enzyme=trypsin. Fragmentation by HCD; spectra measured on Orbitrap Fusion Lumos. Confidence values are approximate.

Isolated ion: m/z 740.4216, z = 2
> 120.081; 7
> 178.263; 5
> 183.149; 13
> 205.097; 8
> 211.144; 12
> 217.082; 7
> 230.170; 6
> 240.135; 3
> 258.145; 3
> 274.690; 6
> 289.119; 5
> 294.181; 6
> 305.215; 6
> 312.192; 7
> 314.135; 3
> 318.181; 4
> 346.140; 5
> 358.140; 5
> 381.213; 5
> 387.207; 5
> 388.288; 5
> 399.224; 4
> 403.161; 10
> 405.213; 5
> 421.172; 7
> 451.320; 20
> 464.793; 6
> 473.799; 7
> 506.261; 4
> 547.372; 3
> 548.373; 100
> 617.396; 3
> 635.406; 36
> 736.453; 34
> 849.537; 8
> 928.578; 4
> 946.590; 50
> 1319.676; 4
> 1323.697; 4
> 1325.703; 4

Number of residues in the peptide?
Residues: 11.

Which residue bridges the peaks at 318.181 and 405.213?
gap=87.032; residue=serine (S); residue mass=87.032

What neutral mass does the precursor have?
(m/z − 1.00728) × 2 = 1478.829 Da.

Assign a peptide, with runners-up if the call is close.
FGISEPLTSPK[TMTpro]
Probability correct: 99%
Alternative assignments: -

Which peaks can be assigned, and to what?
* 120.08 = Imm-F
* 183.15 = internal PL-CO
* 205.10 = b2
* 211.14 = internal PL
* 217.08 = internal SE
* 240.14 = internal GIS-H2O
* 258.15 = internal GIS
* 294.18 = internal PLT-H2O
* 305.22 = cleaved tag
* 312.19 = internal PLT
* 314.14 = internal SEP
* 318.18 = b3
* 387.21 = b4-H2O
* 399.22 = internal PLTS
* 405.21 = b4
* 451.32 = y1
* 464.79 = y6-H2O^2
* 473.80 = y6^2
* 548.37 = y2
* 617.40 = y3-H2O
* 635.41 = y3
* 736.45 = y4
* 849.54 = y5
* 928.58 = y6-H2O
* 946.59 = y6

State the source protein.
Titin (Ttn, A2ASS6), residues 20861 to 20871.

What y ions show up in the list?
y1, y2, y3, y4, y5 and y6.